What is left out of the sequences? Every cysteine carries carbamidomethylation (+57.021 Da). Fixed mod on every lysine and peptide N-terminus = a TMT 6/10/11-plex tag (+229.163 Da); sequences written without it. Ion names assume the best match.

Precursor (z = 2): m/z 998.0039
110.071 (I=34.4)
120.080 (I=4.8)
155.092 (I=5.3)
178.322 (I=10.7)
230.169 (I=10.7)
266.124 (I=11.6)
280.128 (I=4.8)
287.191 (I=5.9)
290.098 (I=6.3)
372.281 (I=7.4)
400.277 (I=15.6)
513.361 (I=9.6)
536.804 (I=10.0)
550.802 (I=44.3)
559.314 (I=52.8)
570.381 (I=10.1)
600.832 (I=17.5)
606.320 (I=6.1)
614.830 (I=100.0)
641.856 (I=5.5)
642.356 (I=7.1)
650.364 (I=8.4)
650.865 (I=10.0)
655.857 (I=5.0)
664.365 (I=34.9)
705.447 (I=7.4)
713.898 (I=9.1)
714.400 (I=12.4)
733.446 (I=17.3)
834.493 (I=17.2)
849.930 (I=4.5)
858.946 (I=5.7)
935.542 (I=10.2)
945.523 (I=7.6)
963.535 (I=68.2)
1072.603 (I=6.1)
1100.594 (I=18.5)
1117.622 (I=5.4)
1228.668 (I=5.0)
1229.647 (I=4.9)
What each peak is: 110.071 -> imm. H | 120.080 -> imm. F | 230.169 -> cleaved tag | 266.124 -> internal HQ | 280.128 -> y2 | 287.191 -> b1 | 290.098 -> internal SSD | 372.281 -> a2 | 400.277 -> b2 | 513.361 -> b3 | 550.802 -> b8(2+) | 570.381 -> b4 | 606.320 -> b9-17(2+) | 614.830 -> b9(2+) | 655.857 -> b10-17(2+) | 664.365 -> b10(2+) | 705.447 -> a5 | 713.898 -> b11(2+) | 714.400 -> b11(2+) isotope | 733.446 -> b5 | 834.493 -> b6 | 849.930 -> b14-17(2+) | 935.542 -> a7 | 945.523 -> b7-18 | 963.535 -> b7 | 1072.603 -> a8 | 1100.594 -> b8
Candidate: GILGYTEHQVVSSDFN, 0.99
Matched intensity: 77%
Taxon: Homo sapiens
Measured neutral mass: 1993.993 Da
Residues whose order the peaks leave open: S12-D14, F15-N16

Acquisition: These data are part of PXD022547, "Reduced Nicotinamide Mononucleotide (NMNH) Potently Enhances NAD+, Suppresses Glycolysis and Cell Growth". Taxonomy: Homo sapiens. Recorded for this sample: material: cultured cells. The peptides result from digestion with trypsin. Data were collected with HCD fragmentation on Orbitrap Fusion Lumos.